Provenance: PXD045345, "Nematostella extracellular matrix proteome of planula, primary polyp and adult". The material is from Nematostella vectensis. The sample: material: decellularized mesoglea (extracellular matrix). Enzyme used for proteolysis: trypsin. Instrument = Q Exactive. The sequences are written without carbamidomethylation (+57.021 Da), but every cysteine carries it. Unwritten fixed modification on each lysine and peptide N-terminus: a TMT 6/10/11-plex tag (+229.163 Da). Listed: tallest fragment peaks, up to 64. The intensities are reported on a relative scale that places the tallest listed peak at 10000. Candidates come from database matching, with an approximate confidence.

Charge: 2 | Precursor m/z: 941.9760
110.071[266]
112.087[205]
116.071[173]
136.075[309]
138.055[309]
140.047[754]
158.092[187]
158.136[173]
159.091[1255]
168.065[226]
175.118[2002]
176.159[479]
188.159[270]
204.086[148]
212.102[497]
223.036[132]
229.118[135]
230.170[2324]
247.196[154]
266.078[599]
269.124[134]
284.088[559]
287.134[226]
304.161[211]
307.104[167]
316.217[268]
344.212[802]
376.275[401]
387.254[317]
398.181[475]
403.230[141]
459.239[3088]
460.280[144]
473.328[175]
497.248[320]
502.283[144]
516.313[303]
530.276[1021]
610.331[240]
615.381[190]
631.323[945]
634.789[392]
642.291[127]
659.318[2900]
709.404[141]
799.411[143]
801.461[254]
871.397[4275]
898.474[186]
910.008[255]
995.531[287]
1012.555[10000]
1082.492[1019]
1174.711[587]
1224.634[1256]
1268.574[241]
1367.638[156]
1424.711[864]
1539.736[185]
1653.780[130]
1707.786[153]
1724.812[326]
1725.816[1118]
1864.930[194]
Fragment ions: {"175.118": "y1", "304.161": "y2", "403.230": "y3", "516.313": "y4", "615.381": "y5", "801.461": "y6", "1012.555": "y8", "1224.634": "y10", "1424.711": "y12", "1539.736": "y13", "344.212": "b1", "459.239": "b2", "530.276": "b3", "659.318": "b4", "871.397": "b6", "1082.492": "b8", "1268.574": "b9", "1367.638": "b10", "158.092": "y1-NH3", "287.134": "y2-NH3", "898.474": "y7-NH3", "995.531": "y8-NH3", "642.291": "b4-NH3", "316.217": "a1", "502.283": "a3", "631.323": "a4", "212.102": "int(PN)", "229.118": "int(VE)", "398.181": "int(PNW)", "497.248": "int(PNWV)", "610.331": "int(PNWVL)", "709.404": "int(PNWVLV)", "112.087": "imm R-NH3", "159.091": "imm W", "230.170": "cleaved tag"}
Leading candidate: NDAEPDPNWVLVER
Confidence: confident
Modifications: only the fixed ones | Molecular formula: C80[13C]4H128N21[15N]O27 | Explained intensity: 80% | Bonds covered: 11 of 13 | Measured neutral mass: 1881.937 Da | Order taken from the database: P5-D6, P7-N8